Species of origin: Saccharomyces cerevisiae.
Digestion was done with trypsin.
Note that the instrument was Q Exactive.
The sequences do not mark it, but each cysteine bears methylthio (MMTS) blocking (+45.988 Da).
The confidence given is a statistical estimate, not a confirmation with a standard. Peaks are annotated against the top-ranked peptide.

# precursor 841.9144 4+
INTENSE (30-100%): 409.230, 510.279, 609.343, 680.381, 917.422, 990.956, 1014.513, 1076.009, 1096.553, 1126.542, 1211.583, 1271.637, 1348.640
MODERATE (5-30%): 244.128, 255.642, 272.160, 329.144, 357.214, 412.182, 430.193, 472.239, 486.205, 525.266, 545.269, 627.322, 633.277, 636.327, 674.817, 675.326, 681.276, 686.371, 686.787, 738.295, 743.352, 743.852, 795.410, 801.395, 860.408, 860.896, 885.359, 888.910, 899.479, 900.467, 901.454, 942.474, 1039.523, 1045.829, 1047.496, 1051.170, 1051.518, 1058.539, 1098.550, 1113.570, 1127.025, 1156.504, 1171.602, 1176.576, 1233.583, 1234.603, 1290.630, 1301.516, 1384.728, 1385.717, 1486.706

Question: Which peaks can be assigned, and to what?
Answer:
409.230,y3 +PHR
510.279,y4 +T
255.642,y4++
609.343,y5 +V
680.381,y6 +A
795.410,y7 +D
942.474,y8 +F
1039.523,y9 +P
1096.553,y10 +G
1211.583,y11 +D
1348.640,y12 +H
674.817,y12++
743.352,y13++ +H
860.408,y15++ +SF
888.910,y16++ +G
917.422,y17++ +G
990.956,y18++ +F
1047.496,y19++ +L
1076.009,y20++ +G
1126.542,y21++ +T
1233.583,y23++ +DV
1051.170,y29+++
329.144,b3 +NVD
430.193,b4 +T
899.479,b8
1014.513,b9 +D
1113.570,b10 +V
1271.637,b12 +TG
636.327,b12++
1384.728,b13 +L
412.182,b4-H2O
525.266,b5-H2O
627.322,b12-H2O++
244.128,int. DK
272.160,int. TGL
357.214,int. IDK
472.239,int. DKLD
743.852,y13++ 13C

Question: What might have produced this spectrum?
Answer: {"NVDTIDKLDVTGLFGGSFHHDGPFDAVTPHR": 0.99}

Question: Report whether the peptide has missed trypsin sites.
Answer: 1 skipped, after K7.